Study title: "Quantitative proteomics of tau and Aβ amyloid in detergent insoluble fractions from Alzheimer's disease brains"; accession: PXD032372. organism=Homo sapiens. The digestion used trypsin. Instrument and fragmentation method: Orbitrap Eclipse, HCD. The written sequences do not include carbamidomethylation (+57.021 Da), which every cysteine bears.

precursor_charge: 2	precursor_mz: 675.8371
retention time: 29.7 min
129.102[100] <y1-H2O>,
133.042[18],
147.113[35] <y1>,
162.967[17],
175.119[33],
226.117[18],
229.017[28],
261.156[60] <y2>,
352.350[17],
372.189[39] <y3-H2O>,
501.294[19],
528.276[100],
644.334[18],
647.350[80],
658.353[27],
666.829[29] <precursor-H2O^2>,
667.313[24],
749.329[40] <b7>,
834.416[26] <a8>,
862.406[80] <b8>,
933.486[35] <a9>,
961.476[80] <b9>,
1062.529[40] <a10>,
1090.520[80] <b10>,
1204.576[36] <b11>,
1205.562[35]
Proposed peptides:
  SRDMTTGIVENK - good
Mass error: -0.9 ppm
Bond coverage: 5 of 11
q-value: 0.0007
Source protein: Guanine nucleotide-binding protein G(z) subunit alpha (GNAZ, P19086)
Protein positions: 178-189
Observed mass: 1349.660 Da